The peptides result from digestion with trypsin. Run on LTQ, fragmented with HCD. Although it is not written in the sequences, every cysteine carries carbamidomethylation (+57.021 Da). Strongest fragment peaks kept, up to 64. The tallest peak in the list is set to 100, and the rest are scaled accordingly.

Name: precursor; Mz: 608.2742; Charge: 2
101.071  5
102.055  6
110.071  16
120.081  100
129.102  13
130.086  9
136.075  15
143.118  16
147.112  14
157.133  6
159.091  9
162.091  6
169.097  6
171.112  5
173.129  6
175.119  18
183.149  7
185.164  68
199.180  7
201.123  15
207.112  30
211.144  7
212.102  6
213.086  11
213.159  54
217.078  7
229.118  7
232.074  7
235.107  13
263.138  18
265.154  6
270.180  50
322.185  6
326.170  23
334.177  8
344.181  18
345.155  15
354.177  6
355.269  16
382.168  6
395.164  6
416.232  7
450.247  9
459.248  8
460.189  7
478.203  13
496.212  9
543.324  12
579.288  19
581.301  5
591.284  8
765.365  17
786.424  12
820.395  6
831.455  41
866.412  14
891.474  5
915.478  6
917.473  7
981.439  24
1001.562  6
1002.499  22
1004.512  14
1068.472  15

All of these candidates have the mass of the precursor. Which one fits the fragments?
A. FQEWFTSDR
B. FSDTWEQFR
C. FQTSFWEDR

B, FSDTWEQFR.

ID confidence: 99%
Fragment ions: immonium Q = 101.071; immonium E = 102.055; immonium F = 120.081; immonium W = 159.091; y_1+ = 175.119; a_2+ = 207.112; b_2+ = 235.107; y_2+ = 322.185; y_3+ = 450.247; y_4+ = 579.288; y_5+ = 765.365; y_6+ = 866.412; y_7+ = 981.439; y_8+ = 1068.472